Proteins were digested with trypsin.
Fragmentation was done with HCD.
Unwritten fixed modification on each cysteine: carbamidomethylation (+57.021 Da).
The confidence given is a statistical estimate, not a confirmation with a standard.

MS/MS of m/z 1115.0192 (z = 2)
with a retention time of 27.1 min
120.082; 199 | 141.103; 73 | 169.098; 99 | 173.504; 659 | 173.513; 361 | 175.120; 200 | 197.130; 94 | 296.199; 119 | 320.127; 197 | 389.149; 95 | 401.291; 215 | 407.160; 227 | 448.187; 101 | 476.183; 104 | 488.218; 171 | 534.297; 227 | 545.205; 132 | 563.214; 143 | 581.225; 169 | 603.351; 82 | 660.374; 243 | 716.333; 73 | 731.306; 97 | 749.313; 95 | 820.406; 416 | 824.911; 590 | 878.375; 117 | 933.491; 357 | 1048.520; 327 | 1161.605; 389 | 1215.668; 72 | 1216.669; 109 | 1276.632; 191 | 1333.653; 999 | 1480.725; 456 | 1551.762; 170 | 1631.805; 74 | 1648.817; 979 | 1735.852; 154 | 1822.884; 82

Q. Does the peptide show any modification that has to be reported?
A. No modification to report.

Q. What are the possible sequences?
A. FGDSSSPAFGDLDLCGSDLIR [99%]

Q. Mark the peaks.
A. 175.12 [y1], 401.29 [y3], 603.35 [y5], 660.37 [y6], 820.41 [y7], 933.49 [y8], 1048.52 [y9], 1161.61 [y10], 1276.63 [y11], 1333.65 [y12], 1480.73 [y13], 1551.76 [y14], 1648.82 [y15], 824.91 [y15++], 1735.85 [y16], 1822.88 [y17], 320.13 [b3], 407.16 [b4], 581.23 [b6], 749.31 [b8], 389.15 [b4-H2O], 476.18 [b5-H2O], 563.21 [b6-H2O], 731.31 [b8-H2O], 878.38 [b9-H2O], 141.10 [PA-CO internal], 169.10 [PA internal], 488.22 [PAFGD internal], 120.08 [imm. F]

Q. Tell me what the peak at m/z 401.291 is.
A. At m/z 401.291: y3, corresponding to the last 3 residues (LIR), charge 1+.

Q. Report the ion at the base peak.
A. It is y12 at m/z 1333.653: the last 12 residues (GDLDLCGSDLIR), charge 1+.

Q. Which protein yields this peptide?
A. Methylenetetrahydrofolate reductase 2 (MET13, P53128), residues 358 to 378.

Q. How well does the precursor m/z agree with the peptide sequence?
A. The computed m/z is 1115.0101; the error is therefore +8.2 ppm.